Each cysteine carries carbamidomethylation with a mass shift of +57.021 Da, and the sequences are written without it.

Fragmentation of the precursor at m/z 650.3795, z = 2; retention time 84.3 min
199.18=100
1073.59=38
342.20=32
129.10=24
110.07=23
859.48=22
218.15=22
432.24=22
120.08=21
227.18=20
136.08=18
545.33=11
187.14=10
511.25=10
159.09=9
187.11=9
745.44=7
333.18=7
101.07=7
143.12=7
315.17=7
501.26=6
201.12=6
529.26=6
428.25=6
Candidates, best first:
- LIDVNSIIVDAK | 99%
Mods: none
Monoisotopic mass: 1298.7446 Da
Precursor error: -0.1 ppm
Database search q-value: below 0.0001
Source protein: N-acetyl-gamma-glutamyl-phosphate reductase (argC, P59311)
Fragment annotation:
199.18 → a2
1073.59 → y10
342.20 → b3
129.10 → y1-H2O
859.48 → y8
218.15 → y2
432.24 → y4
227.18 → b2
545.33 → y5
745.44 → y7
333.18 → y3
315.17 → y3-H2O
201.12 → y2-NH3
428.25 → internal-NSII

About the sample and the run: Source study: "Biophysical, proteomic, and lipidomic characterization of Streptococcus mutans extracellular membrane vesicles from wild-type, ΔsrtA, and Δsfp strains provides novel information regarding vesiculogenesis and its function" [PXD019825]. The specimen is from Streptococcus mutans serotype C. Conditions of this sample: material: cytoplasmic membrane; medium: Terleckyj defined medium; genotype: sfp deletion. Cleavage enzyme: trypsin. Instrument = Q Exactive HF.